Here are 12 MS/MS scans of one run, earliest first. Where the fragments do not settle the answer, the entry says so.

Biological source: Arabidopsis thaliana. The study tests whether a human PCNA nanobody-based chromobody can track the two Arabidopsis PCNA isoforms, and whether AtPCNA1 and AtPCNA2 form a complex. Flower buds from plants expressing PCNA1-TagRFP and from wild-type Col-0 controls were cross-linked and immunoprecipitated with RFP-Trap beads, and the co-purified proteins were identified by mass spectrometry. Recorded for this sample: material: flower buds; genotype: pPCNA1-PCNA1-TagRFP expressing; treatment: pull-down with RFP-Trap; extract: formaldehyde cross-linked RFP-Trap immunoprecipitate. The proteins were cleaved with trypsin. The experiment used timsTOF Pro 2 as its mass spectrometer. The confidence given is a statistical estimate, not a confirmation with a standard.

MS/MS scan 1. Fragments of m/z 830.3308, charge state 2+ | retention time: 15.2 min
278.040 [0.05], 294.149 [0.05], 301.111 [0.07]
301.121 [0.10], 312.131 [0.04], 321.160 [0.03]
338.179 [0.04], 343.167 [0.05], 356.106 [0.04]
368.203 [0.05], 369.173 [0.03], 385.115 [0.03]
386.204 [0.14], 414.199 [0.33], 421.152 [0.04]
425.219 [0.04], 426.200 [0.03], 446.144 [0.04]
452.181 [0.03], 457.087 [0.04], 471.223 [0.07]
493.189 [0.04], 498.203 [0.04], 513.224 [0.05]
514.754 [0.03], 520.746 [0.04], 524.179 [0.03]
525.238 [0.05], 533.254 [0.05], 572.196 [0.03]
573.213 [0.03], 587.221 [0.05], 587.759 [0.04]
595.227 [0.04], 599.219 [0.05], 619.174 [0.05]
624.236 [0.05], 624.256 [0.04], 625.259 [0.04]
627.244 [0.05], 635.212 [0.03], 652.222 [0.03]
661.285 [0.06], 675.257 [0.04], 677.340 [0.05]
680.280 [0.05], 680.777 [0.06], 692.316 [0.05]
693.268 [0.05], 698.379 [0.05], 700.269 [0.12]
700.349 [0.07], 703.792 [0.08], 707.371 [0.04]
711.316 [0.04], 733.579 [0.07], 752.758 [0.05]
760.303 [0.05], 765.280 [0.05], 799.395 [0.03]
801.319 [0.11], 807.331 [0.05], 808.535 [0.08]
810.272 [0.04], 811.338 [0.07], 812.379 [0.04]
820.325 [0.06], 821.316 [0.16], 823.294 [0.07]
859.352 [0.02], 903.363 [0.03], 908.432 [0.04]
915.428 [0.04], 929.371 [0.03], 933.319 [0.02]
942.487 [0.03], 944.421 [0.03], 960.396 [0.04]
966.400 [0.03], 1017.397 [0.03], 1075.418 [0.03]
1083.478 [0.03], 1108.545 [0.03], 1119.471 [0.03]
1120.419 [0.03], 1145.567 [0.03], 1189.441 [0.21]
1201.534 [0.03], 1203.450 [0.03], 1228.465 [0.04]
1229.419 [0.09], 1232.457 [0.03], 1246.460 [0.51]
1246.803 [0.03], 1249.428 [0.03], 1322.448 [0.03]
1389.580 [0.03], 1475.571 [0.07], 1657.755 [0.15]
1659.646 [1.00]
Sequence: GGADLGN[Deamidated]GDTTC[Carbamidomethyl]DSYR
Reliability: fairly confident
Intensity explained: 34%
Identified fragments: 301.111 -> b4 | 321.160 -> y2-NH3 | 338.179 -> y2 | 386.204 -> a5 | 414.199 -> b5 | 425.219 -> y3 | 471.223 -> b6 | 595.227 -> y10++ | 625.259 -> b8-H2O | 680.280 -> y12++ | 680.777 -> y12++ isotope | 700.269 -> y5 | 801.319 -> y6 | 821.316 -> precursor-H2O++ | 859.352 -> b10 | 960.396 -> b11 | 1017.397 -> y8 | 1120.419 -> b12 | 1189.441 -> y10 | 1228.465 -> y11-H2O | 1229.419 -> y11-NH3 | 1246.460 -> y11

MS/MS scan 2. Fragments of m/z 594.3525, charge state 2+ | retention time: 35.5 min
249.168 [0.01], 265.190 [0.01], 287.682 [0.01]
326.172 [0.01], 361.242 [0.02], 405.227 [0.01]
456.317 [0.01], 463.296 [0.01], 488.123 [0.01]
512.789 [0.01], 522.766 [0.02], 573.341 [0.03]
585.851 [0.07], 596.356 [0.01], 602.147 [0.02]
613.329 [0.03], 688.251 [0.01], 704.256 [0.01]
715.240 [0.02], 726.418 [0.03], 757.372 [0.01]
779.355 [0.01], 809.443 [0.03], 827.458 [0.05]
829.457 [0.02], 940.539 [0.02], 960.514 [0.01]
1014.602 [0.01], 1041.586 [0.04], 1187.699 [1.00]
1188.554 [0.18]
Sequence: RVLDELTLTK
Reliability: fairly confident
Intensity explained: 70%
Identified fragments: 361.242 -> y3 | 405.227 -> b7-H2O++ | 512.789 -> b9-NH3++ | 613.329 -> b5 | 726.418 -> b6 | 809.443 -> b7-H2O | 827.458 -> b7 | 940.539 -> b8 | 1041.586 -> b9 | 1187.699 -> precursor

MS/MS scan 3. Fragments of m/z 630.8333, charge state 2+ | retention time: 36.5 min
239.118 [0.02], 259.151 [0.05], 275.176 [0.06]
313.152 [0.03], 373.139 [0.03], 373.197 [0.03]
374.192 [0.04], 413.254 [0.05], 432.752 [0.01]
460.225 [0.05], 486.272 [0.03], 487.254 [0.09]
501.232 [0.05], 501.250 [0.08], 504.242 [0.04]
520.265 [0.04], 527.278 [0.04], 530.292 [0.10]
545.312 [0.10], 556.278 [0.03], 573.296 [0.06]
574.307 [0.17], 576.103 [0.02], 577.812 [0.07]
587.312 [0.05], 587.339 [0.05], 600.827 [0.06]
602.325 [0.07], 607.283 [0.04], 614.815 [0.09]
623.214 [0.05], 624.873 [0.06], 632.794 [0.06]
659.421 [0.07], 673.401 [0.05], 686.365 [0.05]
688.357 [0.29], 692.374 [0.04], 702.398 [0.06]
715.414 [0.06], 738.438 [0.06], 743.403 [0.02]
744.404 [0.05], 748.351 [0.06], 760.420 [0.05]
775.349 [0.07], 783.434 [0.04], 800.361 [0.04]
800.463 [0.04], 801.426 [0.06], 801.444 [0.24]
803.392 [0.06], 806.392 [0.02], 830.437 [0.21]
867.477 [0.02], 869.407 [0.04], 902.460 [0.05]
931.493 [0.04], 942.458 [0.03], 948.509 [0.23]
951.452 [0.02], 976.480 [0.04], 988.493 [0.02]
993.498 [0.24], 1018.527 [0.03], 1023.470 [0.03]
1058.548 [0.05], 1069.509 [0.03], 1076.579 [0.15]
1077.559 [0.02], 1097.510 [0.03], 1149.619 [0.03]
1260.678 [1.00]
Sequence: SPQFLGLQN[Deamidated]QK
Reliability: leaning
Alternative assignments: SPQFLGLQNQ[Deamidated]K (doubtful); SPQFLGLQ[Deamidated]NQK (doubtful)
Identified fragments, assuming the first: 275.176 -> y2 | 313.152 -> b3 | 460.225 -> b4 | 486.272 -> internal PQFL | 501.232 -> y4-NH3 | 556.278 -> b5-NH3 | 573.296 -> b5 | 587.312 -> y10++ | 688.357 -> y6 | 715.414 -> a7 | 743.403 -> b7 | 801.444 -> y7 | 931.493 -> y8-NH3 | 948.509 -> y8 | 1076.579 -> y9 | 1097.510 -> b10-NH3

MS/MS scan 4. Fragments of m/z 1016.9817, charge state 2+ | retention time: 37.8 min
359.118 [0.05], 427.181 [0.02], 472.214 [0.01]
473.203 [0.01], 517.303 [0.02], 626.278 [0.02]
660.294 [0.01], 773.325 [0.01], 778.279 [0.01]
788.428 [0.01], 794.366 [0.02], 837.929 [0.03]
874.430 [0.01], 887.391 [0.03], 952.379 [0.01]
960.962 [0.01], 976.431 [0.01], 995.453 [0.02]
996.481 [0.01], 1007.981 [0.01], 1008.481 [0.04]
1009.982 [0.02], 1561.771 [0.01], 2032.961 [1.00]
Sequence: N[Deamidated]NEITAEEITERDEGALK
Reliability: tentative
Alternative assignments: NN[Deamidated]EITAEEITERDEGALK (tentative)
Identified fragments, assuming the first: 359.118 -> b3 | 517.303 -> y5 | 626.278 -> b6-H2O | 773.325 -> b7 | 788.428 -> y7 | 837.929 -> y15++ | 887.391 -> b16++ | 1007.981 -> precursor-H2O++ | 1008.481 -> precursor-NH3++ | 1561.771 -> y14 | 2032.961 -> precursor

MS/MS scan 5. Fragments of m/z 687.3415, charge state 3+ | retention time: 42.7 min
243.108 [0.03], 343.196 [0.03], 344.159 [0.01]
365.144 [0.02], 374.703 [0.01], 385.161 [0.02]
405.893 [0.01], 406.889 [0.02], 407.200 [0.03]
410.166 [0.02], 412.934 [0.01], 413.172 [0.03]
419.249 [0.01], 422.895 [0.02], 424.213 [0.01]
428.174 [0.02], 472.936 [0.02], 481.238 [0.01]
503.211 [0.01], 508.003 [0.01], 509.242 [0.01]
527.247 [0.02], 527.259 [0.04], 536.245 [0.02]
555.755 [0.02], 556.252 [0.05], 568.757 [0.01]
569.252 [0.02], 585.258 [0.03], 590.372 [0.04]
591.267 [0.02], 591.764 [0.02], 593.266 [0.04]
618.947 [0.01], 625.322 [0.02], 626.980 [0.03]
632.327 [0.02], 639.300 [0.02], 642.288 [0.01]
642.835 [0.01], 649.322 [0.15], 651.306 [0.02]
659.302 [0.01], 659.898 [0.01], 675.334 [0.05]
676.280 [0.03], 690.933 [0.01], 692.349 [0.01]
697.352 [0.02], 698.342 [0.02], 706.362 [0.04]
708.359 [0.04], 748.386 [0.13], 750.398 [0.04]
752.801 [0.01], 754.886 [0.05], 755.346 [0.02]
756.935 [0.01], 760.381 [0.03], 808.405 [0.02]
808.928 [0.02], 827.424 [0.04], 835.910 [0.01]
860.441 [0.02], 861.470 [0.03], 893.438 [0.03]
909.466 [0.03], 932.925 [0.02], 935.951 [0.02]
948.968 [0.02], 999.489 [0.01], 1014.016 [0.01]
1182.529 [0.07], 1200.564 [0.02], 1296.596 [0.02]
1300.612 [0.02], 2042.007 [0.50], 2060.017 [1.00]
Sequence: QNTTVDKPEDAIVIEMKE
Reliability: confident
Intensity explained: 54%
Identified fragments: 243.108 -> b2 | 343.196 -> internal VDK | 344.159 -> b3 | 374.703 -> y6++ | 407.200 -> y3 | 428.174 -> b4-NH3 | 527.247 -> b5-NH3 | 536.245 -> y4 | 555.755 -> b10-H2O++ | 556.252 -> b10-NH3++ | 591.267 -> b11-H2O++ | 591.764 -> b11-NH3++ | 625.322 -> internal PEDAIV | 649.322 -> y5 | 659.302 -> b6 | 697.352 -> b13-H2O++ | 706.362 -> b13++ | 748.386 -> y6 | 808.405 -> y14++ | 827.424 -> b15++ | 861.470 -> y7 | 909.466 -> y16++ | 1182.529 -> b11-NH3 | 2060.017 -> precursor

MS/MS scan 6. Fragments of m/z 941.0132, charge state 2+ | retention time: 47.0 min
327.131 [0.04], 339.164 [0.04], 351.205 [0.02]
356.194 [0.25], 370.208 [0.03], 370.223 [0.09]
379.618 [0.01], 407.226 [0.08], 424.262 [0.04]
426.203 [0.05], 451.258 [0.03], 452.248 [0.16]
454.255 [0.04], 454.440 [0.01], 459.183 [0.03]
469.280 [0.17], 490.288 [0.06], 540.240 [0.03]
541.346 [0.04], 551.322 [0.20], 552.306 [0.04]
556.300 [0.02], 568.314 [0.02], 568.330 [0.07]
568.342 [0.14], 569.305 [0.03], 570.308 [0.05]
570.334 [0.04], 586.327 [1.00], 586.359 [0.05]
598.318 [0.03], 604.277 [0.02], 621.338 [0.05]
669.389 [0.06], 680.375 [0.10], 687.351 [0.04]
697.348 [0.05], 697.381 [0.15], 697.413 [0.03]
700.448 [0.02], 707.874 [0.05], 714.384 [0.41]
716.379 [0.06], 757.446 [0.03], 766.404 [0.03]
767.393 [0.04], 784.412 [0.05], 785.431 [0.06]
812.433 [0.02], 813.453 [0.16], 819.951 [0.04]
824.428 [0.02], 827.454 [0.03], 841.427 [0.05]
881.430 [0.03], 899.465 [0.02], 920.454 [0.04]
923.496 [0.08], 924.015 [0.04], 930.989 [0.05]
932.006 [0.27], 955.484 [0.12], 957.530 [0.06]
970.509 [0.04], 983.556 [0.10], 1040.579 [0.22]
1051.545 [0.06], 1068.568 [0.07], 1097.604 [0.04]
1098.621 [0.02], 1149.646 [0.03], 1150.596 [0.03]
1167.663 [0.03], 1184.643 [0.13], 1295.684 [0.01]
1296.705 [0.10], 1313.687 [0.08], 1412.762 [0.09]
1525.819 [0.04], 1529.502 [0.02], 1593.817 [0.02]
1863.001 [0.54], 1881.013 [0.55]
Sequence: unassigned

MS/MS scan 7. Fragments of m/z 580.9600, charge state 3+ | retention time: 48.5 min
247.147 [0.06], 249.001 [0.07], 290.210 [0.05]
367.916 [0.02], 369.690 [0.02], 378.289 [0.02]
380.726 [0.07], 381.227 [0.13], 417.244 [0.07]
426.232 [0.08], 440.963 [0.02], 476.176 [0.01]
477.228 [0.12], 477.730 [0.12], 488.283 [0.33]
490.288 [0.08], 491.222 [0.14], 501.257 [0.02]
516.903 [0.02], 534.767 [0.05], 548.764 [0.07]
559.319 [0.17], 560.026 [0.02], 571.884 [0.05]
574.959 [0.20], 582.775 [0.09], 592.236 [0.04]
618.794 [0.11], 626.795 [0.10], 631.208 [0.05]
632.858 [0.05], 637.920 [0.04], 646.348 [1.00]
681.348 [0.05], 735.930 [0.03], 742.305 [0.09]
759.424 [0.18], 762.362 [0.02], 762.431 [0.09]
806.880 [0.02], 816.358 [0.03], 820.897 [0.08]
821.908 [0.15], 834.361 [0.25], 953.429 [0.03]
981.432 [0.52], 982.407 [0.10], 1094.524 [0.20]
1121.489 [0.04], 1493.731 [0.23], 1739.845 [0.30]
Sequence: EFGMSVTTQLASIEAR via the M+1 peak
Reliability: tentative
Identified fragments: 488.283 -> y4 | 574.959 -> precursor-NH3+++ | 646.348 -> y6 | 759.424 -> y7 | 981.432 -> b9 | 1094.524 -> b10

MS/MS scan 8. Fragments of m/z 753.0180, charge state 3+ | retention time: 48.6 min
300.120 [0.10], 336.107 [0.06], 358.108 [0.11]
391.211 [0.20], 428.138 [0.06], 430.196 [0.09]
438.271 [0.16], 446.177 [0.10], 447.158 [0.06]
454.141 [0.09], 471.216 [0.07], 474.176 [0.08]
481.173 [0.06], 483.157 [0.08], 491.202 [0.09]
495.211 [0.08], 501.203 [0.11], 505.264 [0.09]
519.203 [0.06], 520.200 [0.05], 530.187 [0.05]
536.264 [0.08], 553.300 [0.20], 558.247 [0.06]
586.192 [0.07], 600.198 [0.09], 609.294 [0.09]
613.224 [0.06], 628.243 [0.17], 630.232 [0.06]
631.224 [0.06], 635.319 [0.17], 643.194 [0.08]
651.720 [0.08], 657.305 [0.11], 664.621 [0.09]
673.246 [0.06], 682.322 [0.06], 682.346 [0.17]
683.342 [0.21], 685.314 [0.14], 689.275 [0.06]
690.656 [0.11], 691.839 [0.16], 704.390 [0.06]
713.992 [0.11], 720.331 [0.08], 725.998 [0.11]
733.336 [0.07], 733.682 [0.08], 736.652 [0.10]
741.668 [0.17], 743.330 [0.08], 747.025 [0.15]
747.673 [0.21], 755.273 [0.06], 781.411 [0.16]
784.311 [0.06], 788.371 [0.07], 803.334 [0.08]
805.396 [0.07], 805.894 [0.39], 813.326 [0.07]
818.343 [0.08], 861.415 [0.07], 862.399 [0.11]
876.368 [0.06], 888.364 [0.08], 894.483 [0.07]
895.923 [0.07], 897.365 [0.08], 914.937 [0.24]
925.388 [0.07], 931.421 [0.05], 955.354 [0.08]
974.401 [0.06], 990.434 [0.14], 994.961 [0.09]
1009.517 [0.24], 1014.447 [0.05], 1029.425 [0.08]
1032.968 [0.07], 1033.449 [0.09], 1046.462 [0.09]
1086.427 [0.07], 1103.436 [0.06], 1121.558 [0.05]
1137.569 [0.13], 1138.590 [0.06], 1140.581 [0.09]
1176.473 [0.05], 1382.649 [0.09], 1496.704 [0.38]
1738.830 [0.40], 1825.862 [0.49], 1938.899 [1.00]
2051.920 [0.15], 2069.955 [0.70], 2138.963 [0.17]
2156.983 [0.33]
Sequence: TSQ[Deamidated]NSELNNMQDLVEDYKK
Reliability: tentative
Alternative assignments: TSQN[Deamidated]SELNNMQDLVEDYKK (tentative)
Identified fragments, assuming the first: 300.120 -> b3-H2O | 391.211 -> y6++ | 438.271 -> y3 | 471.216 -> internal ELNN | 501.203 -> b5-H2O | 505.264 -> y8++ | 519.203 -> b5 | 536.264 -> y4-NH3 | 553.300 -> y4 | 630.232 -> b6-H2O | 631.224 -> b6-NH3 | 682.346 -> y5 | 691.839 -> y11++ | 743.330 -> b7-H2O | 781.411 -> y6 | 805.396 -> y13++ | 861.415 -> y14-NH3++ | 894.483 -> y7 | 1009.517 -> y8 | 1103.436 -> b10-NH3 | 1137.569 -> y9 | 1382.649 -> y11 | 1496.704 -> y12 | 1738.830 -> y14 | 1825.862 -> y15 | 2051.920 -> y17-NH3 | 2138.963 -> y18-NH3

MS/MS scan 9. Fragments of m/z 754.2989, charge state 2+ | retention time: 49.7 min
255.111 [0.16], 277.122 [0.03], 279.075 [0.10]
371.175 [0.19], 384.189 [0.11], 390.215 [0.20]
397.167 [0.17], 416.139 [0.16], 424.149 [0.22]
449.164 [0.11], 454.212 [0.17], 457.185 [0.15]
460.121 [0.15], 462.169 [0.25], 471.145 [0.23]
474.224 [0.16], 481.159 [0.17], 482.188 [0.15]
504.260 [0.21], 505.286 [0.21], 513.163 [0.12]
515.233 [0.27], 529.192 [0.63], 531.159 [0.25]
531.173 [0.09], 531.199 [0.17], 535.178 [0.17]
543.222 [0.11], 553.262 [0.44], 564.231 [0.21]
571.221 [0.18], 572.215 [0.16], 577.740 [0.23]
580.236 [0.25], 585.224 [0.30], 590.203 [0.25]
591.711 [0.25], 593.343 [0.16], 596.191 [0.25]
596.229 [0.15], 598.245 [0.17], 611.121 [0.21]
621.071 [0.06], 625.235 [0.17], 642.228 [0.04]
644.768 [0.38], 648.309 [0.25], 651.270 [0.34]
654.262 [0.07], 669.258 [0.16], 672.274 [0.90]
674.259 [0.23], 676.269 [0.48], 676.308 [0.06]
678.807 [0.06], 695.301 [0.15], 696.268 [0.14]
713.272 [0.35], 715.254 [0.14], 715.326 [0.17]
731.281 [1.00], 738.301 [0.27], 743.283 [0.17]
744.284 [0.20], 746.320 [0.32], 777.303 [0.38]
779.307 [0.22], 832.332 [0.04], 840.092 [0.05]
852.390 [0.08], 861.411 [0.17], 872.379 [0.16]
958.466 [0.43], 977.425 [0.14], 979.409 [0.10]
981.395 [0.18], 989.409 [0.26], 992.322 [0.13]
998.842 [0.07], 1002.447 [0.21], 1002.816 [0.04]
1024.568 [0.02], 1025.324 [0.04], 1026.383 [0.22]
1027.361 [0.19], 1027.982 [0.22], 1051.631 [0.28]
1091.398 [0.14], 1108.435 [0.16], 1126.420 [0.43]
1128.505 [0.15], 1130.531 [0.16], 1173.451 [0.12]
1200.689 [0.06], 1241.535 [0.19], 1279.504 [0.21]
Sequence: ADDGGDTVTFM[Oxidation]FES
Reliability: leaning
Identified fragments: 416.139 -> b5 | 424.149 -> internal M[Oxidation]FE | 513.163 -> b6-H2O | 529.192 -> y4 | 531.173 -> b6 | 543.222 -> internal TFM[Oxidation]F | 571.221 -> internal FM[Oxidation]FE | 676.269 -> y5 | 713.272 -> b8-H2O | 731.281 -> b8 | 777.303 -> y6 | 832.332 -> b9 | 977.425 -> y8 | 979.409 -> b10 | 1108.435 -> b11-H2O | 1126.420 -> b11

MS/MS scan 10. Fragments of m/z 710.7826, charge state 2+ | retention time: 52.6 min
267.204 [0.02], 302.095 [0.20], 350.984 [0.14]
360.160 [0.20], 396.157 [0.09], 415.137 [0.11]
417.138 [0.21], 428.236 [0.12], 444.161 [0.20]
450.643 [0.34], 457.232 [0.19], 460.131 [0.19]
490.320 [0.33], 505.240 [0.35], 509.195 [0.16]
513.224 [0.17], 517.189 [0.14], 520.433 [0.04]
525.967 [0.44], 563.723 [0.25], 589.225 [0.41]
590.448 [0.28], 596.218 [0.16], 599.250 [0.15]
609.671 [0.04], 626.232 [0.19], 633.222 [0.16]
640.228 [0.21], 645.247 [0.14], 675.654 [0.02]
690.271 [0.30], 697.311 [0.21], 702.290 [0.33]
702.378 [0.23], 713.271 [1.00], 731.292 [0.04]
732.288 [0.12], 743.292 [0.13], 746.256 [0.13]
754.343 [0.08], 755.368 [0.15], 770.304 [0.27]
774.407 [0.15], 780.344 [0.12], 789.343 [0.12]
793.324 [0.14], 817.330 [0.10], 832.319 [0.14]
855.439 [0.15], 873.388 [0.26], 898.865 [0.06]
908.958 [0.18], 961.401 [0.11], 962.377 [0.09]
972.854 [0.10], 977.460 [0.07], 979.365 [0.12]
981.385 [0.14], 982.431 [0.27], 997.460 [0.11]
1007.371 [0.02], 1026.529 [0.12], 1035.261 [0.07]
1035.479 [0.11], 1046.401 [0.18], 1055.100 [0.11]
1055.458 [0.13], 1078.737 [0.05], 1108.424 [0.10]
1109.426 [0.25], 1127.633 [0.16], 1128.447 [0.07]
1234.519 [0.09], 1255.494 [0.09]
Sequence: ADDGGDTVTFM[Oxidation]FE
Reliability: leaning
Identified fragments: 302.095 -> b3 | 589.225 -> y4 | 690.271 -> y5 | 713.271 -> b8-H2O | 789.343 -> y6 | 832.319 -> b9 | 1055.458 -> y10-CH4SO | 1108.424 -> b11-H2O | 1255.494 -> b12-H2O

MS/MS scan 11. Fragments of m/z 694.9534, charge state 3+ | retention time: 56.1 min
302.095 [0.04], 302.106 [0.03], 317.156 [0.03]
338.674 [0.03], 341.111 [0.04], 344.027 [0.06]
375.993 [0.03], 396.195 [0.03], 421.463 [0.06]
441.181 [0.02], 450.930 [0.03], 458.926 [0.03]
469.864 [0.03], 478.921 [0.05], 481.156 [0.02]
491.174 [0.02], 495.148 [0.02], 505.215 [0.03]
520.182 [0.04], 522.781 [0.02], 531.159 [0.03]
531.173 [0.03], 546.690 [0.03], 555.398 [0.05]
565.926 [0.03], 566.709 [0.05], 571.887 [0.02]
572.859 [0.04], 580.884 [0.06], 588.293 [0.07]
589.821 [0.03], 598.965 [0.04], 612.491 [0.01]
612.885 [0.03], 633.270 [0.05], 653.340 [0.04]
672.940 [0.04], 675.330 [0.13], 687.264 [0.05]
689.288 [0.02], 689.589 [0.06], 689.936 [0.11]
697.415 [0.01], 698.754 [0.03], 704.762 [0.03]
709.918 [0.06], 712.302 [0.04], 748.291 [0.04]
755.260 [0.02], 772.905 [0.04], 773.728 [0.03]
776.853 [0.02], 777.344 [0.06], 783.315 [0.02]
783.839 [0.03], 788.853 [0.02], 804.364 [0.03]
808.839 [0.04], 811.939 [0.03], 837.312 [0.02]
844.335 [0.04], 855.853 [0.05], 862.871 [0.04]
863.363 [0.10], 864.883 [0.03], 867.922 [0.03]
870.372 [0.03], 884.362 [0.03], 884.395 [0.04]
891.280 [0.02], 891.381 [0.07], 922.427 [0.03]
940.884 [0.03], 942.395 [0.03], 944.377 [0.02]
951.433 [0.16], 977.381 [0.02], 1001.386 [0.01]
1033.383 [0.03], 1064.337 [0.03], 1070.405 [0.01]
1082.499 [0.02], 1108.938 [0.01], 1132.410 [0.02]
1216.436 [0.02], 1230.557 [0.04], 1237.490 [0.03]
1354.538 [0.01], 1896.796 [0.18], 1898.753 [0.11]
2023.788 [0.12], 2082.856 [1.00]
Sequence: none found

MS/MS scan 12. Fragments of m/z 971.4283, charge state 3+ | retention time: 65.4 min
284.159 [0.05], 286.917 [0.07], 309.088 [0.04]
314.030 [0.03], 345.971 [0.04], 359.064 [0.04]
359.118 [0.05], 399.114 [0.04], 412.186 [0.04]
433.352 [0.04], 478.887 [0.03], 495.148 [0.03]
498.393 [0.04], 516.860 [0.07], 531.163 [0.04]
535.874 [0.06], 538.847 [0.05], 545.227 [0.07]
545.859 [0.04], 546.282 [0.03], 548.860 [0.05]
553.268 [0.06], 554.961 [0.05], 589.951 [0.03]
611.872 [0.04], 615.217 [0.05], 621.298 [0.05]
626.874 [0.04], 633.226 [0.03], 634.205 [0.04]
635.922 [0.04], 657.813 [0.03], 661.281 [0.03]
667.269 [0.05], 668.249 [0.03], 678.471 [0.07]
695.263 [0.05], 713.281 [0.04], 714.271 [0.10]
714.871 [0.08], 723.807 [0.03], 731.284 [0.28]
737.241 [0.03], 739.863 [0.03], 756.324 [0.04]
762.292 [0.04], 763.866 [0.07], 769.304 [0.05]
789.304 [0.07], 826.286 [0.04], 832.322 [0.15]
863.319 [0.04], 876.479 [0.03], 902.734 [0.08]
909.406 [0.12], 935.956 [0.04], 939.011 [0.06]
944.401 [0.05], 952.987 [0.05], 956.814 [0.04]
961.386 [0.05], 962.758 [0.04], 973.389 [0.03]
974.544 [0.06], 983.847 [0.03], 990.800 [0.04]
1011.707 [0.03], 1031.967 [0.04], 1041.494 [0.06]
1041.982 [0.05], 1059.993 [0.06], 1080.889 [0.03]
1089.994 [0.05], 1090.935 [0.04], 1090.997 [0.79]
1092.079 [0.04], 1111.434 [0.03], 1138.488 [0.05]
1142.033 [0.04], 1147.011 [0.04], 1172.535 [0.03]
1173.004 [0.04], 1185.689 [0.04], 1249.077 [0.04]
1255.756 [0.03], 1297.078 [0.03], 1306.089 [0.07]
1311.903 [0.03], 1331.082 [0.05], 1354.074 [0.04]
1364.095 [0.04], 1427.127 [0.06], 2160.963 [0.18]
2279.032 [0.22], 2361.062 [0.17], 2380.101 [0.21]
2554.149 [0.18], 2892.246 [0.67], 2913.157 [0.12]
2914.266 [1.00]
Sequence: ADDGGDTVTFMFESPTQDKIADFEM[Oxidation]K via the M+1 peak
Reliability: tentative
Alternative assignments: ADDGGDTVTFMFESPTQ[Deamidated]DKIADFEM[Oxidation]K (doubtful)
Identified fragments, assuming the first: 359.118 -> b4 | 531.163 -> b6 | 667.269 -> y5-H2O | 668.249 -> y5-NH3 | 713.281 -> b8-H2O | 731.284 -> b8 | 756.324 -> y6 | 832.322 -> b9 | 961.386 -> b10-H2O | 1031.967 -> y17-NH3++ | 1090.997 -> y18++ | 1297.078 -> y23-NH3++ | 1354.074 -> y24-H2O++